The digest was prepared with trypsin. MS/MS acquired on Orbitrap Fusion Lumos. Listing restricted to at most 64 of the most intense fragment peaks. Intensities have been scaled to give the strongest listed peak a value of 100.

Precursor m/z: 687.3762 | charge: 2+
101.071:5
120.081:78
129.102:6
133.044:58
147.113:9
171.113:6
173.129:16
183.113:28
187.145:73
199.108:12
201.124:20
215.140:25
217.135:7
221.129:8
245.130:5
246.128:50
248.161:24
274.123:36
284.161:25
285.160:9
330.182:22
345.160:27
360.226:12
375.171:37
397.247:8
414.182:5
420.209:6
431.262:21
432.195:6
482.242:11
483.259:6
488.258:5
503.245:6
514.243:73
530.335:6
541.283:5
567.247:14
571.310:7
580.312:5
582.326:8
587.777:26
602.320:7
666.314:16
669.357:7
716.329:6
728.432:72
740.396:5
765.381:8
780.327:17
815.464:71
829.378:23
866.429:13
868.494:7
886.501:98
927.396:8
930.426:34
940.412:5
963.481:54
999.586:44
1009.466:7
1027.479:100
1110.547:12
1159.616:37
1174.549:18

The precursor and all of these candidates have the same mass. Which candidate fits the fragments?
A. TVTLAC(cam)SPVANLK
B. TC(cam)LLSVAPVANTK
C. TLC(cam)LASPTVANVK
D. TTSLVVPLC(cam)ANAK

It is C, TLC(cam)LASPTVANVK.

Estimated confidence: confident, 99%
Fragment ions:
  886.501 y9
  187.145 a2
  728.432 y7
  815.464 y8
  133.044 imm(C(cam))
  999.586 y10
  1159.616 y11
  375.171 b3
  345.160 internal C(cam)LA
  215.140 b2
  431.262 y4
  360.226 y3
  147.113 y1
  582.326 internal PTVANV
  868.494 y9-H2O
  571.310 y11-H2O(2+)
  530.335 y5
  483.259 internal PTVAN
  129.102 y1-H2O
  432.195 internal C(cam)LAS
  580.312 y11(2+)
  488.258 b4
  541.283 b5-H2O
Probable second peptide in the scan: VTFPTYVM(ox)GDTK (2+, m/z 687.83): b2 201.124, y2 248.161, y4 420.209, y5 567.247, y6 666.314, y7 829.378, y8 930.426, y9 1027.479, y10 1174.549